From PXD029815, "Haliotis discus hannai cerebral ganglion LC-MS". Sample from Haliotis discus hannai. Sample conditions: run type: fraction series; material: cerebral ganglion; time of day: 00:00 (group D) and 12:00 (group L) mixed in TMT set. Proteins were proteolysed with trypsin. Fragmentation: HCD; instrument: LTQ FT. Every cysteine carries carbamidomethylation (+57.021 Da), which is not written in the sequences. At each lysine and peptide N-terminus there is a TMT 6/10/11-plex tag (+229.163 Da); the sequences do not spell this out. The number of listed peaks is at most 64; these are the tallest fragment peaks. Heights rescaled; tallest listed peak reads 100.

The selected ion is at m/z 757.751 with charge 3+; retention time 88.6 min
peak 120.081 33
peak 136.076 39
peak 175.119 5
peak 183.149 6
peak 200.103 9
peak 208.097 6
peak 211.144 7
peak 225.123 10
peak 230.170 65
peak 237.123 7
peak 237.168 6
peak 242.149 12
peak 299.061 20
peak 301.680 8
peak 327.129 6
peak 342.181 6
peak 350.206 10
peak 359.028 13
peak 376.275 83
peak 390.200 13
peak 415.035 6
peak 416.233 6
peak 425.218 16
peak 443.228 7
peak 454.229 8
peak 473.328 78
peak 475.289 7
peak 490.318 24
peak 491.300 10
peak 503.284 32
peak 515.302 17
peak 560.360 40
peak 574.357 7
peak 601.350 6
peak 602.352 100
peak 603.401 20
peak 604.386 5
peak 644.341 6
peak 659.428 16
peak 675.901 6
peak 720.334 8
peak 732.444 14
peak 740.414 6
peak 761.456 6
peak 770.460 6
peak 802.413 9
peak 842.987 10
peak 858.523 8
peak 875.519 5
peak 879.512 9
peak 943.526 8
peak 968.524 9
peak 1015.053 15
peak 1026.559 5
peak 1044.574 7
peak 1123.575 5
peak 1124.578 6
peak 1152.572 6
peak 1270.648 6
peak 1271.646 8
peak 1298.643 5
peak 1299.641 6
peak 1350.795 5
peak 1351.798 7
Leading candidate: CIVPPFTYNAFELNK
Certainty: 0.90
Theoretical neutral mass: 2270.2175 Da | Bond coverage: 10 of 14 | From protein: Hemocyanin type 1 (A0A7R6RYX0) | Position in protein: 3374-3388 | Observed mass: 2270.231 Da | Order taken from the database: P4-F6, Y8-A10
Identified fragments: 120.081 [F immonium]; 136.076 [Y immonium]; 230.170 [cleaved tag]; 342.181 [internal PPF]; 376.275 [y1]; 390.200 [b1]; 443.228 [internal PPFT]; 475.289 [a2]; 490.318 [y2]; 503.284 [b2]; 574.357 [a3]; 602.352 [b3]; 603.401 [y3]; 720.334 [internal PPFTYN]; 732.444 [y4]; 879.512 [y5]; 943.526 [b6]; 1026.559 [b7-H2O]; 1044.574 [b7]